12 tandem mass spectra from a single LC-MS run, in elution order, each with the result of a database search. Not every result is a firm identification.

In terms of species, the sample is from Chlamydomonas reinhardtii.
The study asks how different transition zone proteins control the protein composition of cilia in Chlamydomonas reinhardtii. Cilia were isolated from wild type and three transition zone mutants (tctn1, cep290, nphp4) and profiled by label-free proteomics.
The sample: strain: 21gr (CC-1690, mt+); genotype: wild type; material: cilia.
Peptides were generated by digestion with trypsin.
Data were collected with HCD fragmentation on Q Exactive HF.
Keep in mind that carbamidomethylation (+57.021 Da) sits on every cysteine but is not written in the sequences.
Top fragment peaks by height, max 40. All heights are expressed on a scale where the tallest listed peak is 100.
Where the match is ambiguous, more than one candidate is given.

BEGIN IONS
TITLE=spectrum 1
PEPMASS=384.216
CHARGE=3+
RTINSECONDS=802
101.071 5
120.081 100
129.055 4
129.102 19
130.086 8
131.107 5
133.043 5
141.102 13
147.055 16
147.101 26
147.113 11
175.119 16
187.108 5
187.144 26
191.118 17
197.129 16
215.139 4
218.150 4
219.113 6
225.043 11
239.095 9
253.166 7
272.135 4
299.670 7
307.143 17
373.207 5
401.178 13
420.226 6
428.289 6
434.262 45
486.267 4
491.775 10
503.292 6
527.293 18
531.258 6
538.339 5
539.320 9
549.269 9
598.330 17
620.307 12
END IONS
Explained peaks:
mz,ion
175.119,y1 +R
598.330,y6
299.670,y6 2+
434.262,y8 2+ +LR
491.775,y9 2+ +D
527.293,y10 2+ +A
141.102,a2
Interpretation: PADLRPPSAAR - very high, 99%
Species: Chlamydomonas reinhardtii
Residues whose order the peaks leave open: L4-R5, P6-A10

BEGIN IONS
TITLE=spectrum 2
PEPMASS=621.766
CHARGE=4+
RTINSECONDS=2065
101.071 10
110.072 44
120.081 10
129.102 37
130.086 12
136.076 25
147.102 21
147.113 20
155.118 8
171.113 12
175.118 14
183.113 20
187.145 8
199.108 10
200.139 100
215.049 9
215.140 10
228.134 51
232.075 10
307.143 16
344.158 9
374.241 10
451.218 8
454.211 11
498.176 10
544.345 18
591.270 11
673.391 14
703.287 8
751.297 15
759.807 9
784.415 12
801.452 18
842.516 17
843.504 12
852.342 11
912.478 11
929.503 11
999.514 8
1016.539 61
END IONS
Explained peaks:
mz,ion
147.113,y1 +K
307.143,y2 +C
454.211,y3 +F
591.270,y4 +H
751.297,y5 +C
852.342,y6 +T
232.075,b2 +AC
498.176,b4 +EH
759.807,b13 2+
129.102,y1-H2O
130.086,y1-NH3
110.072,immonium H
120.081,immonium F
136.076,immonium Y
Interpretation: ACEHCGKPTYEANLTCHFCK picked at isotope +1 - high, 90%
Species: Chlamydomonas reinhardtii
Residues whose order the peaks leave open: A1-C2, E3-H4, C5-N13

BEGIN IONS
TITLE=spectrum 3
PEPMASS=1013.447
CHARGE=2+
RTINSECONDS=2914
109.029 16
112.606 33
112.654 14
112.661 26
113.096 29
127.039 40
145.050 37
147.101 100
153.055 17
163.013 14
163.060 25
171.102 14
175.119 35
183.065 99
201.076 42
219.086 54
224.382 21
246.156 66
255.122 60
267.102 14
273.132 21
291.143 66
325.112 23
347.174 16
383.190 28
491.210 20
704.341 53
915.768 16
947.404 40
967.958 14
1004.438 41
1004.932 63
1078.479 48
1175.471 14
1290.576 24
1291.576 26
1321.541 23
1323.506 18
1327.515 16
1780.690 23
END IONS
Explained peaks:
mz,ion
175.119,y1 +R
246.156,y2 +A
704.341,y6
1078.479,y10
1290.576,y12 +PD
947.404,b8
1004.438,b9 +G
1321.541,b12 +STE
1175.471,b11-NH3
1291.576,y12 isotope
Interpretation: CSSLMRPDGSTEPMTEAR picked at isotope +1 - high, 90%
Species: Chlamydomonas reinhardtii
Residues whose order the peaks leave open: C1-R6, P7-D8, S10-E12, P13-E16

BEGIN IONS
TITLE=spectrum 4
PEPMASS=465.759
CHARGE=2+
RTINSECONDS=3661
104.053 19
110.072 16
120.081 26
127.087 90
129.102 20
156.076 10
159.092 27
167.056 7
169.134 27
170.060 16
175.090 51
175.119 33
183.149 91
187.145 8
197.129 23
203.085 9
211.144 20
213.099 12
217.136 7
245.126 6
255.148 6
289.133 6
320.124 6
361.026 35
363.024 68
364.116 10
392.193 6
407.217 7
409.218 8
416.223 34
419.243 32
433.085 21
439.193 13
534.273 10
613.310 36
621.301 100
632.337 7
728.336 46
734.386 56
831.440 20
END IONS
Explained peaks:
mz,ion
175.119,y1 +R
419.243,y3 +IM
534.273,y4 +D
621.301,y5 +S
734.386,y6 +I
831.440,y7 +P
416.223,y7 2+
197.129,b2 +VP
289.133,y2-NH3
407.217,y7-H2O 2+
169.134,a2
104.053,immonium M
Interpretation: VPISDIMR - very high, 99%
Residues whose order the peaks leave open: I6-M7

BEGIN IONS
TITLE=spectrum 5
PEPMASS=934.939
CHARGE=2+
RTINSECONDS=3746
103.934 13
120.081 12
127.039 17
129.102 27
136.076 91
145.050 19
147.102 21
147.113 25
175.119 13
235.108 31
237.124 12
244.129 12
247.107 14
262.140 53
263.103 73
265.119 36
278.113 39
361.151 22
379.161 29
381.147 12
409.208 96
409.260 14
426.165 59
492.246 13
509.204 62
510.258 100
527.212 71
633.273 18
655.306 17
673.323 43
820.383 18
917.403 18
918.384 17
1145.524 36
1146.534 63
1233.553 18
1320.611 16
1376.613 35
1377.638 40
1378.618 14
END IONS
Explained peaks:
mz,ion
175.119,y1 +R
633.273,y6
1145.524,y11
1376.613,y14 +GSS
278.113,b2 +YN
379.161,b3 +T
492.246,b4 +I
820.383,b8
917.403,y9-H2O
918.384,y9-NH3
361.151,b3-H2O
136.076,immonium Y
1146.534,y11 isotope
Interpretation: YNTIGSSPLTSNPCGSGR picked at isotope +1 - high, 90%
Species: Chlamydomonas reinhardtii
Residues whose order the peaks leave open: Y1-N2, G5-S7, L9-N12, P13-G17

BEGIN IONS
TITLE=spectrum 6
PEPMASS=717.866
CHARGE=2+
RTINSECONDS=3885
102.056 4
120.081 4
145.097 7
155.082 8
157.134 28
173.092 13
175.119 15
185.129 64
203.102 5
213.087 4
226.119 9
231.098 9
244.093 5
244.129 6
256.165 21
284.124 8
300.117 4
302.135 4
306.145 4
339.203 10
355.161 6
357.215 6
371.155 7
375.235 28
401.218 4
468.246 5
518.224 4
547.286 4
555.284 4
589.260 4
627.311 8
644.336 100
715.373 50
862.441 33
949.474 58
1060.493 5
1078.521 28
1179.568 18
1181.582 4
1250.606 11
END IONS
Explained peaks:
mz,ion
175.119,y1 +R
375.235,y3 +TV
547.286,y5 +GD
644.336,y6 +P
715.373,y7 +A
862.441,y8 +F
949.474,y9 +S
1078.521,y10 +E
1179.568,y11 +T
1250.606,y12 +A
185.129,b2 +LA
256.165,b3 +A
357.215,b4 +T
1060.493,b11
627.311,y6-NH3
339.203,b4-H2O
468.246,b5-H2O
157.134,a2
145.097,internal AT-CO
155.082,internal PG
173.092,internal AT
203.102,internal TE-CO
213.087,internal TE-H2O
226.119,internal APG
231.098,internal TE
244.129,internal AAT
284.124,internal ATE-H2O
302.135,internal ATE
306.145,internal SFA
371.155,internal PGDT
102.056,immonium E
120.081,immonium F
Interpretation: LAATESFAPGDTVR - very high, 99%
Termini: one end was not made by the enzyme
Residues whose order the peaks leave open: L1-A2, G10-D11, T12-V13

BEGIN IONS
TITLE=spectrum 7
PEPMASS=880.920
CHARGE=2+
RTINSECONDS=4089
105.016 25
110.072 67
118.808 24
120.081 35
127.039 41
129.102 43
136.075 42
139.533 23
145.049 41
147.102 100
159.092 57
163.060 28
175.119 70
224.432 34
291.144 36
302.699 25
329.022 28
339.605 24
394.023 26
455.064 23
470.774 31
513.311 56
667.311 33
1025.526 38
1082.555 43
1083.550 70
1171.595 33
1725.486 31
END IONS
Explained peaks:
mz,ion
175.119,y1 +R
513.311,y4 +PLQ
1025.526,y9
1082.555,y10 +G
159.092,immonium W
1083.550,y10 isotope
Interpretation: STDWTSGPANTEPLQR picked at isotope +1 - high, 90%
Species: Chlamydomonas reinhardtii
Residues whose order the peaks leave open: S1-S6, P8-E12, P13-Q15

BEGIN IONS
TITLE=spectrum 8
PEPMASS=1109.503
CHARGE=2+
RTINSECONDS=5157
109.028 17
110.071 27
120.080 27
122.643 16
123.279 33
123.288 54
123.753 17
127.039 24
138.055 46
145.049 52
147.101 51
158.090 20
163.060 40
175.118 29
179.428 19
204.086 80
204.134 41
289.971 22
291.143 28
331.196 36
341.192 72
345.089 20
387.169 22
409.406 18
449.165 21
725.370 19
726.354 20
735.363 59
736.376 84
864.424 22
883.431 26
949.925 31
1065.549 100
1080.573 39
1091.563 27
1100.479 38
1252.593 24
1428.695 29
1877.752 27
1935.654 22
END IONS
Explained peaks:
mz,ion
204.134,y2 +GK
341.192,y3 +H
1065.549,y9
449.165,b4
1100.479,precursor-NH3 2+
110.071,immonium H
120.080,immonium F
Interpretation: FGDEGSEMLADIRPNEDHGK picked at isotope +1 - low, 60%

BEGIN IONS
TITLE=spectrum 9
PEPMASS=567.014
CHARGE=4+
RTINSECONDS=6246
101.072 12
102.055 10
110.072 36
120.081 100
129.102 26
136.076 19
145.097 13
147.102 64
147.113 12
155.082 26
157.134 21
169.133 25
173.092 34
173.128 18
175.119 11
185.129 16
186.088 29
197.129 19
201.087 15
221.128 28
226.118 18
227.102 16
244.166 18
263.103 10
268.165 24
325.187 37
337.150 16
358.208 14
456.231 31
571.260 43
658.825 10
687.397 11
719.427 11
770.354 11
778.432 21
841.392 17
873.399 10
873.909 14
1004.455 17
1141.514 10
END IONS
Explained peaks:
mz,ion
175.119,y1 +R
456.231,y4 +GHS
571.260,y5 +N[Deamidated]
770.354,y7 +AQ
841.392,y8 +A
1004.455,y9 +Y
1141.514,y10 +H
873.399,y16 2+
201.087,b2 +EA
102.055,a1
173.092,a2
157.134,internal AL-CO
185.129,internal AL
263.103,internal FD
101.072,immonium Q
110.072,immonium H
120.081,immonium F
136.076,immonium Y
873.909,y16 2+ isotope
Interpretation: EAATFDGFTALHYAAQN[Deamidated]GHSR - high, 85%
Species: Chlamydomonas reinhardtii
Residues whose order the peaks leave open: E1-A2, A3-F5, D6-L11, A15-Q16, G18-S20

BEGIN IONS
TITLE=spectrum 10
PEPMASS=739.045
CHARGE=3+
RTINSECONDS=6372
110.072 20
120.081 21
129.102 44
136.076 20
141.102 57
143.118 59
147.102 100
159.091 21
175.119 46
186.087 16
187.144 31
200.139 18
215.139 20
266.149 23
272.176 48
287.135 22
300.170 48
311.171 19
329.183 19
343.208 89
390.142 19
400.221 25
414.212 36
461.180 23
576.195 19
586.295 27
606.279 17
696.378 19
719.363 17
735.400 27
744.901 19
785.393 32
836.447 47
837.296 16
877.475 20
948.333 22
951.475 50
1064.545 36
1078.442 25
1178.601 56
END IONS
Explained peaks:
mz,ion
175.119,y1 +R
343.208,y3 +PA
586.295,y6 +GAD
785.393,y9 +GAA
390.142,b4
461.180,b5 +A
735.400,y17-H2O 2+
266.149,internal APP
311.171,internal AAAP
Interpretation: SCAAAPPAPPPGLVAAGAAGADPAR picked at isotope +2 - low, 60%

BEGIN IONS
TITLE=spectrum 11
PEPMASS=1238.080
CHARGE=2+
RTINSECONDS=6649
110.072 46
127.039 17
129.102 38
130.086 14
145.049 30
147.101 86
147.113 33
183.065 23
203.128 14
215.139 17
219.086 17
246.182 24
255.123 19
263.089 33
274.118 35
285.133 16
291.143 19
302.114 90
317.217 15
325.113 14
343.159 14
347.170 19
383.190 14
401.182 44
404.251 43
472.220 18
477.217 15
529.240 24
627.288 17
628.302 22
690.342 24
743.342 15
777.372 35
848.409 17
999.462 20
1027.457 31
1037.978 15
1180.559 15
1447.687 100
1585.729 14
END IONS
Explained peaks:
mz,ion
147.113,y1 +K
246.182,y2 +V
317.217,y3 +A
404.251,y4 +S
690.342,y8
777.372,y9 +S
848.409,y10 +A
1447.687,y16
302.114,b2 +DW
401.182,b3 +V
472.220,b4 +A
529.240,b5 +G
628.302,b6 +V
743.342,b7 +D
1027.457,b9 +FH
129.102,y1-H2O
130.086,y1-NH3
274.118,a2
999.462,a9
285.133,internal FH
343.159,internal AGVD
110.072,immonium H
Interpretation: DWVAGVDFHPAGTCLASGGGDSAVK picked at isotope +1 - very high, 99%
Species: Chlamydomonas reinhardtii
Residues whose order the peaks leave open: D1-W2, F8-H9, P10-L15, G18-D21

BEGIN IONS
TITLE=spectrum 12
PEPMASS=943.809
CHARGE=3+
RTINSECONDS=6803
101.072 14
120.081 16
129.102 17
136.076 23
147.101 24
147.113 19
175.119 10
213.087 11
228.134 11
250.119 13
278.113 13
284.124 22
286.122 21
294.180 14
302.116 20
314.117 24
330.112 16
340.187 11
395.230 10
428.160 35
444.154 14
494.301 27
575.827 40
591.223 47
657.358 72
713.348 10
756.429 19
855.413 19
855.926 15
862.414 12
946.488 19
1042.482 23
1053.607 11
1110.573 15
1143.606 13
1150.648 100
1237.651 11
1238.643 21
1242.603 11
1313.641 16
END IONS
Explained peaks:
mz,ion
147.113,y1 +K
713.348,y7
1042.482,y10 +SNQ
1242.603,y12 +SL
1313.641,y13 +A
129.102,y1-H2O
101.072,immonium Q
136.076,immonium Y
Interpretation: TALTM[Oxidation]TNVGAAAPNAIASLSNQYTSGGTK picked at isotope +3 - low, 55%